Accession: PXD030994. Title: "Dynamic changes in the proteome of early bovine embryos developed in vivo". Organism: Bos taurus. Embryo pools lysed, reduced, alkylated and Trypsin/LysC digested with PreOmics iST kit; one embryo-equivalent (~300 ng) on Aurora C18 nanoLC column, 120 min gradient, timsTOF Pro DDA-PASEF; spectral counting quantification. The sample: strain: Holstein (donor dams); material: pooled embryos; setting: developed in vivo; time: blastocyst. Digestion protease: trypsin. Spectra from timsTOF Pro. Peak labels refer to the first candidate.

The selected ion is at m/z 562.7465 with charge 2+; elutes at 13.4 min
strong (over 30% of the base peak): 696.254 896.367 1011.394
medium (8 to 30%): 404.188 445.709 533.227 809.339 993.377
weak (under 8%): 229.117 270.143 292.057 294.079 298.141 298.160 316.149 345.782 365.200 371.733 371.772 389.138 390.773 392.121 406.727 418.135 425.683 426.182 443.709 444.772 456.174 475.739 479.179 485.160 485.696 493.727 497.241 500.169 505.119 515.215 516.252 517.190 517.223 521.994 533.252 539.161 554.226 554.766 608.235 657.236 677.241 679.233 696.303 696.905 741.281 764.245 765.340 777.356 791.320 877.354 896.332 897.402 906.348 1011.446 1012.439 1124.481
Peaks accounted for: 896.367 = y8, 696.254 = y6, 809.339 = y7, 1124.481 = p, 229.117 = b2, 791.320 = y7-H2O, 554.226 = p-NH3 2+, 316.149 = b3, 679.233 = y6-NH3
Plausible peptides:
* DLSLGM(+15.99)DDSR | 85%
* another sequence or form | 15%
Modified residues: oxidation on M6 | Elemental formula: C43H73N13O20S | Theoretical neutral mass: 1123.4816 Da | Cleavages seen: 3 of 9 | Protein: Cyclin-dependent kinase 13 (CDK13, E1BB52) | Position in protein: 1047-1056 | Measured neutral mass: 1123.478 Da